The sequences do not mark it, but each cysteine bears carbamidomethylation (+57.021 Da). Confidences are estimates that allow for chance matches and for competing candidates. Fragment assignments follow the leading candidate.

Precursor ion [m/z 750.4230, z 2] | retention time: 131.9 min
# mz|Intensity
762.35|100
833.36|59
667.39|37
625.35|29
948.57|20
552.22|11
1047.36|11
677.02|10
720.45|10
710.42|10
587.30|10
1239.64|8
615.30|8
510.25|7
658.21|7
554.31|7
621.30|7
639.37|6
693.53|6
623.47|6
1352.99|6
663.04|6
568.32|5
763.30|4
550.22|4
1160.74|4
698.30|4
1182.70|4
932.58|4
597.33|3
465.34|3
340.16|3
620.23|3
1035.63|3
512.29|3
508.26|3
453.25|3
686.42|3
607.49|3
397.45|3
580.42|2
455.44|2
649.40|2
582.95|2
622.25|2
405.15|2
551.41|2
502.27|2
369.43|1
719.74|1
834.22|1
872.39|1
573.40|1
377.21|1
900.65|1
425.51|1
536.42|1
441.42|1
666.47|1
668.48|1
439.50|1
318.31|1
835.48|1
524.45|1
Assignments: 340.16 -> b3, 453.25 -> b4, 550.22 -> b5-H2O, 551.41 -> b5-H2O iso1, 552.22 -> y5, 568.32 -> b5, 639.37 -> a6, 649.40 -> b6-H2O, 667.39 -> b6, 668.48 -> b6 iso1, 710.42 -> a7, 720.45 -> b7-H2O, 762.35 -> y7, 763.30 -> y7 iso1, 833.36 -> y8, 834.22 -> y8 iso1, 835.48 -> b8, 932.58 -> y9, 948.57 -> b9, 1035.63 -> b10, 1047.36 -> y10, 1182.70 -> b11, 1239.64 -> b12
Peptide matches:
#1 LLLLDVAPLSM[Oxidation]GIE, probability 0.99
Formula: C68H118N14O21S | Calculated monoisotopic mass: 1498.8317 Da | Mass error: -0.1 ppm | Backbone bonds with an ion: 10 of 13 | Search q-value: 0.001 | Source protein: Probable heat shock protein ssa2 (ssa2, O59855) | Location: 389-402 | Precursor neutral mass: 1498.831 Da | Cleavage: one end was not made by the enzyme | Residues the ladder does not order: I13-E14

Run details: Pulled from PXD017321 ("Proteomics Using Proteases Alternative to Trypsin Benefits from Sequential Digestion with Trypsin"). The sample under study is from Schizosaccharomyces pombe OY26. For these measurements the instrument was LTQ Orbitrap Elite and fragmentation was done by CID. MS2 resolution: low (0.5 m/z tolerance).